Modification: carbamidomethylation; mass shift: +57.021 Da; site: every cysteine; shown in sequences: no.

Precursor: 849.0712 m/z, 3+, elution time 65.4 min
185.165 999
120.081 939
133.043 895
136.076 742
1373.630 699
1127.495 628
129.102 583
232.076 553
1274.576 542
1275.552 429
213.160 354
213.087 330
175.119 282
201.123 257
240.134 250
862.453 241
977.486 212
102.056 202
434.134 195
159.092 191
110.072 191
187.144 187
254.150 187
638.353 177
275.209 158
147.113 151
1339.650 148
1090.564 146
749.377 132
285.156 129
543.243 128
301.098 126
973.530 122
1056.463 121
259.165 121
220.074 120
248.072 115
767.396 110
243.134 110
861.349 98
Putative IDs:
1. VLCSADLENAVVFACEESFEKK 90%
Formula: C110H173N27O38S2
Mass error: +1.6 ppm
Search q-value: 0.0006
From protein: ATP-grasp domain-containing protein (HMPREF9195_00278, A0AA87NN07)
Measured neutral mass: 2544.192 Da
Order not fixed by the main ion series: V1-L2, C3-V11, C15-E16, S18-E20
Peak identities: 102.056 Imm-E | 120.081 Imm-F | 129.102 y1-H2O+ | 133.043 Imm-C(cam) | 147.113 y1+ | 185.165 a2+ | 213.160 b2+ | 220.074 internal CS-CO | 232.076 internal AC | 243.134 internal LE | 248.072 internal CS | 275.209 y2+ | 285.156 internal NAV | 434.134 internal CSAD | 638.353 y5+ | 749.377 y6-H2O+ | 767.396 y6+ | 1056.463 y8+ | 1127.495 y9+ | 1274.576 y10+ | 1373.630 y11+

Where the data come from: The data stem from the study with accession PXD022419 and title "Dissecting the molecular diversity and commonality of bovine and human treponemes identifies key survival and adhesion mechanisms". Proteins were subjected to digestion with trypsin. The spectra were recorded on Q Exactive.